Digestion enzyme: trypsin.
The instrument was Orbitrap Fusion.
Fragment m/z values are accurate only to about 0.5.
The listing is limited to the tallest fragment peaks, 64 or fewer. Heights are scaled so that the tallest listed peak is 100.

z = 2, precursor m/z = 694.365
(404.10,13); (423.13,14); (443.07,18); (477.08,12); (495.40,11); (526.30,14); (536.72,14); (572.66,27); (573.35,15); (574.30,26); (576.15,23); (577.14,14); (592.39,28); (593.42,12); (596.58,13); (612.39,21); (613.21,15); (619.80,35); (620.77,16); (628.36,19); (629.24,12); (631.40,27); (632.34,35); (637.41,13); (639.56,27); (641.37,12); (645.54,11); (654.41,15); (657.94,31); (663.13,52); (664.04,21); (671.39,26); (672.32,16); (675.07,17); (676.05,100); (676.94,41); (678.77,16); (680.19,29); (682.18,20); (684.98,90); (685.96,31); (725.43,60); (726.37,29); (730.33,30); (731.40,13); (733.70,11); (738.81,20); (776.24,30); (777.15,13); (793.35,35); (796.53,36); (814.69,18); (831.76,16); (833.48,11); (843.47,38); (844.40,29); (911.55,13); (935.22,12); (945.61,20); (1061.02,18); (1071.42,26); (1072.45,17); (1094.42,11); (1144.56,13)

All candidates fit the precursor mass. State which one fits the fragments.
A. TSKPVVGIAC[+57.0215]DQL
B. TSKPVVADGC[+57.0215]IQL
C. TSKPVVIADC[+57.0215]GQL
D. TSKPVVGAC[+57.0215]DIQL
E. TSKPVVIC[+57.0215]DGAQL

C, that is, TSKPVVIADC[+57.0215]GQL. Matched b and y ion counts: 4 for A, 4 for B, 11 for C, 4 for D and 7 for E.

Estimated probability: 0.99
Annotated peaks: 477.08 = y4, 663.13 = y6, 776.24 = y7, 612.39 = b6, 725.43 = b7, 796.53 = b8, 911.55 = b9, 1071.42 = y10 or b10, 684.98 = precursor-H2O 2+, 664.04 = y6 iso1, 726.37 = b7 iso1, 777.15 = y7 iso1